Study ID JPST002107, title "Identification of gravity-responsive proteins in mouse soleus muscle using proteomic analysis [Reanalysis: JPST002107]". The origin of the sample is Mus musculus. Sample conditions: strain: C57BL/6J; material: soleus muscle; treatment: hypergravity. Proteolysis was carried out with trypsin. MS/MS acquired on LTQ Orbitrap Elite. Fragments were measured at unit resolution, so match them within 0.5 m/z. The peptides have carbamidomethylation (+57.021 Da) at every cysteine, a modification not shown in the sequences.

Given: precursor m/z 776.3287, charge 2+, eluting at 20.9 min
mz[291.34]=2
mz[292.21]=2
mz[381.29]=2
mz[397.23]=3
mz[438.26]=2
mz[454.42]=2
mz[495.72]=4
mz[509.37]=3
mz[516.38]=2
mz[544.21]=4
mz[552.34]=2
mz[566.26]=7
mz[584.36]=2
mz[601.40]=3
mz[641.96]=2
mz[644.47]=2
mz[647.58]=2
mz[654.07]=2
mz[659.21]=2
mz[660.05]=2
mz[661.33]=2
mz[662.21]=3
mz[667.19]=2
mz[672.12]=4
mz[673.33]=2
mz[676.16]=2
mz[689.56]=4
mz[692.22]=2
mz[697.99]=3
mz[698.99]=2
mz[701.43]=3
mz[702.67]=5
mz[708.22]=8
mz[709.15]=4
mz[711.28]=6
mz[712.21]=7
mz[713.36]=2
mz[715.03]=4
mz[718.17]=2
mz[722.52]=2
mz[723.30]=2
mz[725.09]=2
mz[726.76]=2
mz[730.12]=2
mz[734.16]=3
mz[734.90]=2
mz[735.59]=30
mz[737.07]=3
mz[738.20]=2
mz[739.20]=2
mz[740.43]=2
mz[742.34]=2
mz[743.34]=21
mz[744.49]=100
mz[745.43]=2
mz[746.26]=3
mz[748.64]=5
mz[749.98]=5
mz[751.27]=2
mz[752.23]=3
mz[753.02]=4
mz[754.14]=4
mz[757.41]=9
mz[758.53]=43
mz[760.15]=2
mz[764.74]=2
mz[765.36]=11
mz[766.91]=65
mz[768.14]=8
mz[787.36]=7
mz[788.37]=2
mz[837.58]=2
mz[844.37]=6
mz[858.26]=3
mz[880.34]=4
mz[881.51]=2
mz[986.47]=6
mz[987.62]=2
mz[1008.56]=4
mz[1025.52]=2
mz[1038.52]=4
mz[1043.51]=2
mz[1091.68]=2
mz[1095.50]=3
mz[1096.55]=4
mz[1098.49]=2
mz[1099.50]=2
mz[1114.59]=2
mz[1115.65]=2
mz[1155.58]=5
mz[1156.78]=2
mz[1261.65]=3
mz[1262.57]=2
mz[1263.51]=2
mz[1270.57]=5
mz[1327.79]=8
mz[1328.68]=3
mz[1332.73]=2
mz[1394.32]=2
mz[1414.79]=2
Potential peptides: no confident match